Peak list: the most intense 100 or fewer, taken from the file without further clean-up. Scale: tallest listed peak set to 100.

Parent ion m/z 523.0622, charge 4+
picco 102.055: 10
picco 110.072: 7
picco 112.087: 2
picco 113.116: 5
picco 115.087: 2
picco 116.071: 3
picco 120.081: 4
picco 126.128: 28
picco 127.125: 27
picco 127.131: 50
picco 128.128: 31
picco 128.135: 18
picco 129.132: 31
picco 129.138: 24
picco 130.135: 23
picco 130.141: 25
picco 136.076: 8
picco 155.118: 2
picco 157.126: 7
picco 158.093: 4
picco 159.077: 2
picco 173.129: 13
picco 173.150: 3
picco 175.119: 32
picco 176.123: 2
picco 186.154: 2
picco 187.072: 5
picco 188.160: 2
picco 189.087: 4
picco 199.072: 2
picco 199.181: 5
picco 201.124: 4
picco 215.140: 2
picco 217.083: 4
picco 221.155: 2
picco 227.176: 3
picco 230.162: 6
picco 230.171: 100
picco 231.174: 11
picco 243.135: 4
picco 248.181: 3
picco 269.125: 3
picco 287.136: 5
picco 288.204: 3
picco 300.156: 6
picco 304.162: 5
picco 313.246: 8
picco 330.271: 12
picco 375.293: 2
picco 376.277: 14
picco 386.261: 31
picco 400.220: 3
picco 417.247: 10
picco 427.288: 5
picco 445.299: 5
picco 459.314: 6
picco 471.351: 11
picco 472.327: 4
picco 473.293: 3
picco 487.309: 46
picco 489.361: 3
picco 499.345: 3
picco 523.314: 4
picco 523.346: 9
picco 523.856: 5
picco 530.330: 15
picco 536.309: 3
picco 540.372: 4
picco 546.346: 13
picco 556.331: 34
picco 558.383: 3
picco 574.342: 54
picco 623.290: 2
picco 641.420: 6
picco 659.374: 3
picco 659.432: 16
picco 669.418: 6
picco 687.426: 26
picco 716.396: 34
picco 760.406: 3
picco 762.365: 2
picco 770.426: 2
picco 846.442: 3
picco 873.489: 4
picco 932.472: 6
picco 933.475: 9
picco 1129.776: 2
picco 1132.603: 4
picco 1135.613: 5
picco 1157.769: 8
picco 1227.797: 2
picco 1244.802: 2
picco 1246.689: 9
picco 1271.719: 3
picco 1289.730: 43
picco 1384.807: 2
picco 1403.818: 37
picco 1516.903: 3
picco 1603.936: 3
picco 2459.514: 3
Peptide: K(+229.16)ESIIK(+229.16)SEGELLER (confidence 95%)
Modified residues: a TMT 6/10/11-plex tag on K1 and a TMT 6/10/11-plex tag on K6
Chemical formula: C86[13C]8H163N21[15N]2O29
Calculated mass: 2088.2196 Da
Precursor mass error: +0.0 ppm
Explained intensity: 77%
Source protein: SH3 and PX domain-containing protein 2B (SH3PXD2B, A1X283)
Taxon: Homo sapiens
Neutral mass: 2088.220 Da
Stretches of unproven order: K1-E2
Fragment ions: 175.119 y1; 304.162 y2; 417.247 y3; 530.330 y4; 659.374 y5; 716.396 y6; 932.472 y8; 1289.730 y9; 487.309 b2; 574.342 b3; 687.426 b4; 1157.769 b6; 1244.802 b7; 158.093 y1-NH3; 287.136 y2-NH3; 400.220 y3-NH3; 1271.719 y9-H2O; 1384.807 y10-H2O; 556.331 b3-H2O; 669.418 b4-H2O; 330.271 a1; 459.314 a2; 546.346 a3; 659.432 a4; 1129.776 a6; 159.077 int(EG-CO); 173.129 int(SI-CO); 187.072 int(EG); 189.087 int(ES-CO); 199.072 int(ES-H2O); 199.181 int(II-CO); 201.124 int(SI); 215.140 int(EL-CO); 217.083 int(ES); 227.176 int(II); 243.135 int(EL); 300.156 int(GEL); 427.288 int(K(+229.16)S-H2O); 445.299 int(K(+229.16)S); 471.351 int(IK(+229.16)); 540.372 int(IK(+229.16)S-H2O); 558.383 int(IK(+229.16)S); 102.055 imm(E); 112.087 imm(R-NH3); 230.171 tag ion; 126.128 tag reporter; 127.125 tag reporter; 127.131 tag reporter; 128.128 tag reporter; 128.135 tag reporter; 129.132 tag reporter; 129.138 tag reporter; 130.135 tag reporter; 130.141 tag reporter; 176.123 y1 iso1; 231.174 tag ion iso1

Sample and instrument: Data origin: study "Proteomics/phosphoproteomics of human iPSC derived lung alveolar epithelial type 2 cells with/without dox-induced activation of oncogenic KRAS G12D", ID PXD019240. The sample material stems from Homo sapiens. The protease here was trypsin. The measurements were made on Q Exactive HF-X. These are deconvoluted peaks, so an ion of higher charge, the precursor included, can appear at its 1+ m/z.